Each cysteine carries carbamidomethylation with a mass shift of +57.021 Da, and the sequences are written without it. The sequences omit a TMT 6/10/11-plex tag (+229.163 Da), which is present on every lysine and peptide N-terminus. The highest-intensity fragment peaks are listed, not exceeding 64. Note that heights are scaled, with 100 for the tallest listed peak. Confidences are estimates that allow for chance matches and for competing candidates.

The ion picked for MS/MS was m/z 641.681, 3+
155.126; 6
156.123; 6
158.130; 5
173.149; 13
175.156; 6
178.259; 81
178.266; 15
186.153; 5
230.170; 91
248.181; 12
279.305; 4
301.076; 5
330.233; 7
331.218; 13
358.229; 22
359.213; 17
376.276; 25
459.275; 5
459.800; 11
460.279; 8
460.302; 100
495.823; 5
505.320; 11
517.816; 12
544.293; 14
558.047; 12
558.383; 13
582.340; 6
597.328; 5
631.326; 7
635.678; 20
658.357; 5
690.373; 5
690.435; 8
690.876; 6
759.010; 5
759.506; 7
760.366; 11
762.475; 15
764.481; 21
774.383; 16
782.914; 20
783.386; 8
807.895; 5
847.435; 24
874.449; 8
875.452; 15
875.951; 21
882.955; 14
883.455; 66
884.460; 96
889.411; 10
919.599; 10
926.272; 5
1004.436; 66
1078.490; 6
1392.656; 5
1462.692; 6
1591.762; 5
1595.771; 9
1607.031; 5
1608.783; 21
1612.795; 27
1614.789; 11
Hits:
1) EGQSEEDGKEK 0.99
Modified residues: only the fixed ones; Elemental formula: C72[13C]12H138N17[15N]3O30; Matched intensity: 41%; Neutral mass: 1922.021 Da
Peaks accounted for:
  460.302 y4++
  230.170 intact tag
  1004.436 b7
  376.276 y1
  635.678 p-H2O+++
  782.914 y10++
  359.213 b1
  774.383 b10++
  544.293 b3
  331.218 a1
  517.816 y5++
  505.320 y2
  760.366 b5
  889.411 b6
  919.599 y4
  631.326 b4
  690.876 y8++ M+1
  582.340 y6++
  690.373 y8++

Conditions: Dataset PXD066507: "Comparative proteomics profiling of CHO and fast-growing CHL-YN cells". The sample originates from Cricetulus griseus. Sample details: tmt channels: CHO-K1-IgG cells, CHL-YN-IgG cells, lung tissue (triplicates); fraction: 23. Peptides were produced with trypsin as the protease. The fragmentation method was HCD, and the measurements were made on Orbitrap Fusion Lumos.